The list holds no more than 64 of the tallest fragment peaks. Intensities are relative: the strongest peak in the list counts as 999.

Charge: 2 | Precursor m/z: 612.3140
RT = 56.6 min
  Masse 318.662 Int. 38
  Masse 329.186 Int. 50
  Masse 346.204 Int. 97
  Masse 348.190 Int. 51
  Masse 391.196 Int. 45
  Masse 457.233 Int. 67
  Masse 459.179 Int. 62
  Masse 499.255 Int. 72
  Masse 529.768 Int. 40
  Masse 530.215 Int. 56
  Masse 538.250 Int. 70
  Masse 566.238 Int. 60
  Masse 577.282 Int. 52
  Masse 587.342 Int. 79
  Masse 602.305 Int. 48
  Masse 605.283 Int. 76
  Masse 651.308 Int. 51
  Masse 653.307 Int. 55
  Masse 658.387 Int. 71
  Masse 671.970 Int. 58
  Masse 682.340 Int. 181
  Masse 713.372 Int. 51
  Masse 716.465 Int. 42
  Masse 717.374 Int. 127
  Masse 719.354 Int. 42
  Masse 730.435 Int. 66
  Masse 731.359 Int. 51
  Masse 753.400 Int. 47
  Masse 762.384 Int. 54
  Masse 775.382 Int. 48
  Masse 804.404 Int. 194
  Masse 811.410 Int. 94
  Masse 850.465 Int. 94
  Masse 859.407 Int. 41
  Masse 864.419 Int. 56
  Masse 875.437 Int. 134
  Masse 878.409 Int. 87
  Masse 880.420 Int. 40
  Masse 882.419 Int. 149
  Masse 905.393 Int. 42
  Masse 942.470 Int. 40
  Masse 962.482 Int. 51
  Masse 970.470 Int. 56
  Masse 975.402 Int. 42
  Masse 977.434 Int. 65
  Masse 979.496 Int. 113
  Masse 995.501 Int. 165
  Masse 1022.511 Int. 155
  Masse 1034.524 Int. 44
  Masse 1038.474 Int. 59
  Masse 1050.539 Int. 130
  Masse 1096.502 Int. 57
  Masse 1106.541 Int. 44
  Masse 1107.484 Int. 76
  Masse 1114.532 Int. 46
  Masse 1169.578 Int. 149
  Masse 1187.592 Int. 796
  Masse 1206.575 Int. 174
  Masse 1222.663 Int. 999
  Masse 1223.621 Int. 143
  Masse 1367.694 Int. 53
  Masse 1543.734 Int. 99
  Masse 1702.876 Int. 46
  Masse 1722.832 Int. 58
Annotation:
y3 +QAK: 346.204
y5 +LQ: 587.342
y6 +A: 658.387
y8 +E(+23.96)A: 882.419
y9 +L: 995.501
b5: 566.238
b8 +ALQ: 878.409
y3-NH3: 329.186
y4-NH3: 457.233
y8-H2O: 864.419
y10-H2O: 1106.541
Suggested sequence: VELEAALQQAK with an aluminium ion in place of three protons (+23.958 Da) (unlocalised)
Assignment confidence: 40%
Runners-up: something else - 60%
Neutral mass: 1222.613 Da

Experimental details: The sample was obtained from Homo sapiens. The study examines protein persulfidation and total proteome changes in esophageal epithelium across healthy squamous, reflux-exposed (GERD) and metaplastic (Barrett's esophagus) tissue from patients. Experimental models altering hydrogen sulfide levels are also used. Experimental condition: material: esophageal biopsy. The enzyme used for digestion was trypsin. Acquisition was done on timsTOF Pro 2.